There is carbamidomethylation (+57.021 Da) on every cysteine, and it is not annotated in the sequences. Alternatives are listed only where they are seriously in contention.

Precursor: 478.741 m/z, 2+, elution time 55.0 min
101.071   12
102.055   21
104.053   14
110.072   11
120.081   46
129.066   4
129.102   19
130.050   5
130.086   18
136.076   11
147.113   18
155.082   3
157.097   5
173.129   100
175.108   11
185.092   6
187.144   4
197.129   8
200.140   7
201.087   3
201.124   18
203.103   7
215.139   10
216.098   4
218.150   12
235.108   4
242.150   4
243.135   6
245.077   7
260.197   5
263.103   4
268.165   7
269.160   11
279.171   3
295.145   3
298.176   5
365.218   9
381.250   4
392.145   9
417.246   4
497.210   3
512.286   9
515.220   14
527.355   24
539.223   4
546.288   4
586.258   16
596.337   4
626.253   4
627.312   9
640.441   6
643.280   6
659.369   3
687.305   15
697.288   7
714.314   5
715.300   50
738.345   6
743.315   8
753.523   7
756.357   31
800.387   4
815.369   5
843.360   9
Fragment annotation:
147.113	y1
218.150	y2
365.218	y3
512.286	y4
627.312	y5
756.357	y6
201.124	b2
129.102	y1-H2O
130.086	y1-NH3
200.140	y2-H2O
738.345	y6-H2O
173.129	a2
392.145	EDF internal
102.055	imm E
120.081	imm F
Assignment: SLEDFFAK, confident
Modifications: none
Theoretical neutral mass: 955.4651 Da
Explained intensity: 46%
Cleavages seen: 6 of 7
Protein: Protein CDV3 homolog (LOC116291778, A0A6P8HQD0)
Residues: 60-67
Observed mass: 955.467 Da

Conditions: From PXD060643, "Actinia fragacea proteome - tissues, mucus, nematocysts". Source organism: Actinia fragacea. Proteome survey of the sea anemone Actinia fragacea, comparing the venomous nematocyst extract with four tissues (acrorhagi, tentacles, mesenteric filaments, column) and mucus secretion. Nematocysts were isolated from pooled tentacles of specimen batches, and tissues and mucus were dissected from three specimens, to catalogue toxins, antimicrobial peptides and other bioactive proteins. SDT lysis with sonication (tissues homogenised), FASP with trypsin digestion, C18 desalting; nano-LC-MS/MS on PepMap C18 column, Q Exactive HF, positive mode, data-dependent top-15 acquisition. Recorded for this sample: extract: SDT buffer protein extract, trypsin digest. Cleaved with trypsin. Fragmentation: HCD; instrument: Q Exactive HF.